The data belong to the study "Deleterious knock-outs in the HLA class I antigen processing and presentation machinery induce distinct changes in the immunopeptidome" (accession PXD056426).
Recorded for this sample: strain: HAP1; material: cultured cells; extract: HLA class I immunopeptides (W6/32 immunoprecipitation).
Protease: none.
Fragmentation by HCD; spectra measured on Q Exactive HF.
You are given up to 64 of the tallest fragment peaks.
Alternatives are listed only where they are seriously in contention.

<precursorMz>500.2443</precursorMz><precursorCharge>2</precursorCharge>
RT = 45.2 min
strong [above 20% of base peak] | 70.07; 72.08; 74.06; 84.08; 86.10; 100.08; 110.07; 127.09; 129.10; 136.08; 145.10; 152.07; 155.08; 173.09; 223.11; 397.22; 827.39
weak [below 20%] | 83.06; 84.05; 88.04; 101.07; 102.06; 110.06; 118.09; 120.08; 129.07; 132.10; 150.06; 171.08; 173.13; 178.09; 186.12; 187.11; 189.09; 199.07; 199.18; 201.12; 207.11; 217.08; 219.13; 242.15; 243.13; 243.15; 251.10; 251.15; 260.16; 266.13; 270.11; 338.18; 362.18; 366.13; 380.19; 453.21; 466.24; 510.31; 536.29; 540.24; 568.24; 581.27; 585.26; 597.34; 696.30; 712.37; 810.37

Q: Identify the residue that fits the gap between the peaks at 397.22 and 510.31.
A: The distance between the peaks is 113.09, which fits the residue mass of leucine or isoleucine (L/I), 113.08.

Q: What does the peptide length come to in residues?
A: 9 amino acid residues.

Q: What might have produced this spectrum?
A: ATDDSLHQL, probability 0.99

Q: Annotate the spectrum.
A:
ion	m/z
imm. T	74.06
imm. Q-NH3	84.05
imm. L/I	86.10
imm. D	88.04
imm. Q	101.07
imm. H	110.07
y1	132.10
a2	145.10
b2-H2O	155.08
b2	173.09
y2-H2O	242.15
y2-NH3	243.13
y2	260.16
b3-H2O	270.11
internal-SLH	338.18
y3-NH3	380.19
y3	397.22
internal-DSLH	453.21
internal-SLHQ	466.24
y4	510.31
b6-H2O	585.26
y5	597.34
y6	712.37
y7-NH3	810.37
y7	827.39

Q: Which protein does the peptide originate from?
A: Squalene monooxygenase (SQLE, Q14534), residues 479 to 487.

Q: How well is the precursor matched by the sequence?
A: Calc. m/z 500.2407, error +7.2 ppm.